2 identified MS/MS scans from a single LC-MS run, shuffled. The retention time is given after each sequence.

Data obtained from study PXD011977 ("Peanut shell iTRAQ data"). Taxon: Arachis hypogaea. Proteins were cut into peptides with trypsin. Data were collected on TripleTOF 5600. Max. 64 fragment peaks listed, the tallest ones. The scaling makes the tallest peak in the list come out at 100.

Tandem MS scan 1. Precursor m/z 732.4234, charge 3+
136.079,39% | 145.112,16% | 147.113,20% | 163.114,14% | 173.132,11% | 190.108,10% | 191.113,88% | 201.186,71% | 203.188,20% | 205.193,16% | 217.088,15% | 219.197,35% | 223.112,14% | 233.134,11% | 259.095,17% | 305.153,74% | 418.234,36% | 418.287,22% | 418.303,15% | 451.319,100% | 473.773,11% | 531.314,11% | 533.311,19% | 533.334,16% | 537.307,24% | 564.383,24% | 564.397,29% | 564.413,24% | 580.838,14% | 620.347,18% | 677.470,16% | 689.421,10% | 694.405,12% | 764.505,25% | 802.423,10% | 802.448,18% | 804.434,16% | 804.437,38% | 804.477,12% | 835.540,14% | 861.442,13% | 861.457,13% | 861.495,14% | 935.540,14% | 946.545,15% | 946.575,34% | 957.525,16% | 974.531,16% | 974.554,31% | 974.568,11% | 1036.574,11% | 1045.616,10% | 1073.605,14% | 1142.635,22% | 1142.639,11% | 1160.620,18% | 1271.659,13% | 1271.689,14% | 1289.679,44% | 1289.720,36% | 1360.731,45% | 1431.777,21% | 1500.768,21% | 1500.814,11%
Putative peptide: [iTRAQ8plex]-IRDN[Deamidated]GLVSEAASLLK[iTRAQ8plex] (99%)
Peak identities:
  451.319 y1
  564.397 y2
  677.470 y3
  764.505 y4
  835.540 y5
  418.287 y5++
  418.303 b1
  689.421 b3
  804.437 b4
  861.457 b5
  974.554 b6
  1073.605 b7
  537.307 b7++
  580.838 b8++
  1289.720 b9
  1360.731 b10
  1431.777 b11
  802.448 y13-H2O++
  957.525 b6-NH3
  1142.639 b8-H2O
  1271.689 b9-H2O
  1500.814 b12-H2O
Eluted at 37.9 min

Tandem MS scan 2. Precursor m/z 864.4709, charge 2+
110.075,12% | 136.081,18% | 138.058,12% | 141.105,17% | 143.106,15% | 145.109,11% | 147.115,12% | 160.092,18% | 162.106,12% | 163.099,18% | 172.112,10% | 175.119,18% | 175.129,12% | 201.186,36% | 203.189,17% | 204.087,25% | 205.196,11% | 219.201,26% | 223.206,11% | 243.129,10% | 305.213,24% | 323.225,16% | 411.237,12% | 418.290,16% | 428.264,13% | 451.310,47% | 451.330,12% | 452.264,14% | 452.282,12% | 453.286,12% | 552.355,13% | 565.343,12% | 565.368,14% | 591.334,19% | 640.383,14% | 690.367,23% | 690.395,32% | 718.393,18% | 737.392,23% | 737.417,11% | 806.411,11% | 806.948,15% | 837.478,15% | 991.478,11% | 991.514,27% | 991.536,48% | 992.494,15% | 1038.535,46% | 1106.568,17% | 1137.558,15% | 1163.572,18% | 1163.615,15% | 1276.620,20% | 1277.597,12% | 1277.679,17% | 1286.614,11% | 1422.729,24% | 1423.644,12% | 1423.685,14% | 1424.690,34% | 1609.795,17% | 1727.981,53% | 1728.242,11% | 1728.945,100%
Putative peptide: [iTRAQ8plex]-FLGN[Deamidated]SVDVYPVGR (98%)
Peak identities:
  175.119 y1
  428.264 y4
  591.334 y5
  690.395 y6
  991.514 y9
  1106.568 y10
  1163.572 y11
  452.282 b1
  565.368 b2
  737.417 b4
  1038.535 b7
  411.237 y4-NH3
  305.213 whole tag
Eluted at 32.5 min